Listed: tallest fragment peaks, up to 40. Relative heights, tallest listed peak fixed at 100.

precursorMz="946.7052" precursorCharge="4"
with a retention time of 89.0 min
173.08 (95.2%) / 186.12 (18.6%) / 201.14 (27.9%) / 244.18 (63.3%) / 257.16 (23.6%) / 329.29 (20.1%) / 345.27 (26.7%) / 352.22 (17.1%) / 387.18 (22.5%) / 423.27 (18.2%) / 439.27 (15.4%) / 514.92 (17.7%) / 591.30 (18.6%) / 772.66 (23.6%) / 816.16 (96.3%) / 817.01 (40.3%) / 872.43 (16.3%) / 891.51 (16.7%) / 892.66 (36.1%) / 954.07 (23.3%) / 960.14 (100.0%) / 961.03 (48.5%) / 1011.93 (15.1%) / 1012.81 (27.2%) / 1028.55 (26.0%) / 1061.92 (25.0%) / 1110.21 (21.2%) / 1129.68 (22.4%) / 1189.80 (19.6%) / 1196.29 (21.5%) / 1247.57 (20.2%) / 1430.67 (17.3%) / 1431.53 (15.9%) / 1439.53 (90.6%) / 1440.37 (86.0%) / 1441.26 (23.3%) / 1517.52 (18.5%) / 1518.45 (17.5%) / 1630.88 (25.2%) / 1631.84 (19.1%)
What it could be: {"TVQGAFFGVPVYKDHENC[Trioxidation]ISGEDITHNGIVYTPK": "30%"}
Precursor neutral mass: 3782.792 Da
Matched peaks:
mz,ion
173.08,a2
201.14,b2
244.18,y2
329.29,b3
345.27,y3
439.27,b5-H2O
514.92,y9^2
772.66,y14^2
816.16,y15^2
872.43,y16^2
891.51,y8
960.14,y25^3
1011.93,y27^3 or b18-H2O^2
1028.55,y9
1110.21,y29^3
1129.68,y10
1439.53,y25^2
1517.52,y27^2
1630.88,y15
1631.84,y15+i

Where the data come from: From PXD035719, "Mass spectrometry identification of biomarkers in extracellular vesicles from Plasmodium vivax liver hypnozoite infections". Sample conditions: material: plasma extracellular vesicles. Digestion: trypsin. Note that the data were acquired on Orbitrap Fusion Lumos with HCD fragmentation. Expect fragment mass errors of up to 0.5 m/z.